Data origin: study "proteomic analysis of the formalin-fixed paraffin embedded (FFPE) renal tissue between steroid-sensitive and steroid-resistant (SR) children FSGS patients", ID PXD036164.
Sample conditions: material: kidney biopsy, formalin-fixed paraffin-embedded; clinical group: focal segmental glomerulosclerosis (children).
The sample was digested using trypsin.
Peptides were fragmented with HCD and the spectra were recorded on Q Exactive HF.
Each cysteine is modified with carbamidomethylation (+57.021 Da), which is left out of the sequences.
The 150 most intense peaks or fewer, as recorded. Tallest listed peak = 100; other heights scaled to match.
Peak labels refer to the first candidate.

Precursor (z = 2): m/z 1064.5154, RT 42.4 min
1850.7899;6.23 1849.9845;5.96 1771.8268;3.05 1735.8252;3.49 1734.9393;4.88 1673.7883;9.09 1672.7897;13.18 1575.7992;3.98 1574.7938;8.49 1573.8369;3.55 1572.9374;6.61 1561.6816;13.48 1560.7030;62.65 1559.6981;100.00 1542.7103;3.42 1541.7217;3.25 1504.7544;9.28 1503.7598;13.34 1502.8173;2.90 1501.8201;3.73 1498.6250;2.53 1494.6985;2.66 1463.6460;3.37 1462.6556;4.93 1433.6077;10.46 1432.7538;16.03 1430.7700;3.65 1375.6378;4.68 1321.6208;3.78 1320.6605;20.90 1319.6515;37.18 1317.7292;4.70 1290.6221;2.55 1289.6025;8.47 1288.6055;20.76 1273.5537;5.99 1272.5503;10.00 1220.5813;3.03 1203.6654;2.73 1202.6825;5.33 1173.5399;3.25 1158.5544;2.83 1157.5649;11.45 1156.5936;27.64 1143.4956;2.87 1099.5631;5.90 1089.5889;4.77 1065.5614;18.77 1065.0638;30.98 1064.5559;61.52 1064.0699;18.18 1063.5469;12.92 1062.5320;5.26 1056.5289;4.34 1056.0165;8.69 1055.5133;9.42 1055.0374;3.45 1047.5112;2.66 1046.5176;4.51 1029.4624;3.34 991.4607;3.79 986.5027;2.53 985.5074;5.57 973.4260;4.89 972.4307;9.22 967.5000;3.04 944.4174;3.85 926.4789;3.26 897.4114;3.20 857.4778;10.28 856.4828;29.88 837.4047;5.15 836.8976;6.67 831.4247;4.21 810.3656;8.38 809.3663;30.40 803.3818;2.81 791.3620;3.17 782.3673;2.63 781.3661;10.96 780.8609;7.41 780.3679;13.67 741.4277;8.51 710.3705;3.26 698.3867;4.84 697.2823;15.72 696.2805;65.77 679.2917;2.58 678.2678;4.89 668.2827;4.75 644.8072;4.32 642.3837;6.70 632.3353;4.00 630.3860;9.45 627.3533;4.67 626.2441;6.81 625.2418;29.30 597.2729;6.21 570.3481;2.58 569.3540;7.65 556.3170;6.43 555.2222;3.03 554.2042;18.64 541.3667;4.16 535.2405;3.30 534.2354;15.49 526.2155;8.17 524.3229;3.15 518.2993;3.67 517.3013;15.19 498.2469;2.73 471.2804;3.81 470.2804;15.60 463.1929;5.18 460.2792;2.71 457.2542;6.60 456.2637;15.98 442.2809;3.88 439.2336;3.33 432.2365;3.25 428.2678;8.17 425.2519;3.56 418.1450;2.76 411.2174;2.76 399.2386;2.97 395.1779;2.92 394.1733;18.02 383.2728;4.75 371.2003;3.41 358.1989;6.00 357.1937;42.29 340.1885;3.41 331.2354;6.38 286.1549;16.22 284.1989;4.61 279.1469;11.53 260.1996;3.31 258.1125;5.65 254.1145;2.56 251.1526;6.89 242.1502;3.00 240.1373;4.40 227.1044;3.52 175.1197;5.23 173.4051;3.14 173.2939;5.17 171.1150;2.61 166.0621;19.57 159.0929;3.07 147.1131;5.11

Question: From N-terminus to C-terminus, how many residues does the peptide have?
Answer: It has 19 residues.

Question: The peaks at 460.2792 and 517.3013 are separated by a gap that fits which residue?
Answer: Spacing 57.0221 -> glycine (G), residue mass 57.0215.

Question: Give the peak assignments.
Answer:
147.1131,y1 +K
260.1996,y2 +L
331.2354,y3 +A
460.2792,y4 +E
517.3013,y5 +G
630.3860,y6 +I
856.4828,y8 +PE
985.5074,y9 +E
1099.5631,y10 +N
1156.5936,y11 +G
1319.6515,y12 +Y
1432.7538,y13 +I
1503.7598,y14 +A
1574.7938,y15 +A
166.0621,b1 +[+27.9949]-H
279.1469,b2 +I
394.1733,b3 +D
554.2042,b4 +C
625.2418,b5 +A
696.2805,b6 +A
809.3663,b7 +I
972.4307,b8 +Y
1029.4624,b9 +G
1143.4956,b10 +N
1272.5503,b11 +E
1498.6250,b13 +PE
991.4607,b18++
741.4277,y7-H2O
967.5000,y9-H2O
678.2678,b6-H2O
791.3620,b7-H2O
1850.7899,b17-H2O
251.1526,a2
668.2827,a6
781.3661,a7
1055.5133,p-H2O++
171.1150,int IG
227.1044,int EP
258.1125,int GEA
340.1885,int PEI
418.1450,int DCAA
395.1779,b3 isotope
626.2441,b5 isotope
697.2823,b6 isotope
782.3673,a7 isotope
810.3656,b7 isotope
973.4260,b8 isotope
986.5027,y9 isotope
1056.0165,p-H2O++ isotope
1273.5537,b11 isotope
1320.6605,y12 isotope
1504.7544,y14 isotope
1575.7992,y15 isotope

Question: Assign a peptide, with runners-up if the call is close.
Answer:
1. [+27.9949]-HIDCAAIYGNEPEIGEALK, 90%